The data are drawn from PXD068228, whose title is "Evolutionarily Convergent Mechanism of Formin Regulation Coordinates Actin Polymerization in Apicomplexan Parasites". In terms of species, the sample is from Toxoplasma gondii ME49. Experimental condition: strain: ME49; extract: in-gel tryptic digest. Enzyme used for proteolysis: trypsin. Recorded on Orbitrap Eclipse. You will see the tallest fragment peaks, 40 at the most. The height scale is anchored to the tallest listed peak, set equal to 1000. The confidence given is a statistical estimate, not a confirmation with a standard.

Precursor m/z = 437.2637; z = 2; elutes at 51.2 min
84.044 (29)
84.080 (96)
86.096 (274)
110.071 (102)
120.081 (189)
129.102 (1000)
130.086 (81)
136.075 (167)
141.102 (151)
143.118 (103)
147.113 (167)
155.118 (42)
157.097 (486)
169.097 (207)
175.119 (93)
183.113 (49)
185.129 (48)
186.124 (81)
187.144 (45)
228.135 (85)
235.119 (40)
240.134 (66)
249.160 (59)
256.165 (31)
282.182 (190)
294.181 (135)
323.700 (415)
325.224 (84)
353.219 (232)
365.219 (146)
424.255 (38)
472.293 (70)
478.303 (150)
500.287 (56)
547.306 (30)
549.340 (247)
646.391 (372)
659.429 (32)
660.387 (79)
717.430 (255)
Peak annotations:
* 147.11 = y1
* 294.18 = y2
* 365.22 = y3
* 478.30 = y4
* 549.34 = y5
* 646.39 = y6
* 323.70 = y6++
* 717.43 = y7
* 157.10 = b2
* 228.14 = b3
* 130.09 = y1-NH3
* 129.10 = a2
* 141.10 = internal AP-CO
* 169.10 = internal AP
* 185.13 = internal AL
* 240.13 = internal APA
* 256.17 = internal ALA
* 282.18 = internal PAL
* 353.22 = internal APAL
* 500.29 = internal PALAF
* 84.08 = K-NH3 immonium
* 86.10 = L/I immonium
* 120.08 = F immonium
Sequence: GVAPALAFK 0.99
Formula: C42H68N10O10 | Bonds covered: 7 of 8 | Organism: Toxoplasma gondii